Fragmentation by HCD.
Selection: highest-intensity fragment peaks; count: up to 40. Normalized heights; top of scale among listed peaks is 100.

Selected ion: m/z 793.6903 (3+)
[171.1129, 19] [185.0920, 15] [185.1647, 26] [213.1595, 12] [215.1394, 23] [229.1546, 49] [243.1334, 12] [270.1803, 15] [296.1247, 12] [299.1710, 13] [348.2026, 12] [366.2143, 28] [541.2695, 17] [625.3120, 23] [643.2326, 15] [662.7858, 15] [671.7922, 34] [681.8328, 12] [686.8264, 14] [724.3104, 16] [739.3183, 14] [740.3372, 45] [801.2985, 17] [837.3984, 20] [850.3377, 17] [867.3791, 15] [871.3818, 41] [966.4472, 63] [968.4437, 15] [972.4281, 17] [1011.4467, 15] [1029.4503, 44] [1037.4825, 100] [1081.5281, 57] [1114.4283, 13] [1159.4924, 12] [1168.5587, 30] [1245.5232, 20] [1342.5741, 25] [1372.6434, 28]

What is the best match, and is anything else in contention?
AVQC[Carbamidomethyl]QHLEAPSEGTMDC[Carbamidomethyl]VHPL, probability 0.99

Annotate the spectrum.
- y2, 229.15
- y3, 366.21
- y5, 625.31
- y6, 740.34
- y7, 871.38
- y8, 972.43
- y9, 1029.45
- y11, 1245.52
- y12, 1342.57
- y12^2, 671.79
- b2, 171.11
- b3, 299.17
- b7, 837.40
- b8, 966.45
- b9, 1037.48
- y3-18, 348.20
- y9-18, 1011.45
- y12-18^2, 662.79
- internal-PS, 185.09
- internal-LE-28, 215.14
- internal-LE, 243.13

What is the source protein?
P-selectin (SELP, P16109), residues 321 to 341.

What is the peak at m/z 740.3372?
The peak at m/z 740.3372 comes from y6, that is, the last 6 residues (DCVHPL), charge 1+.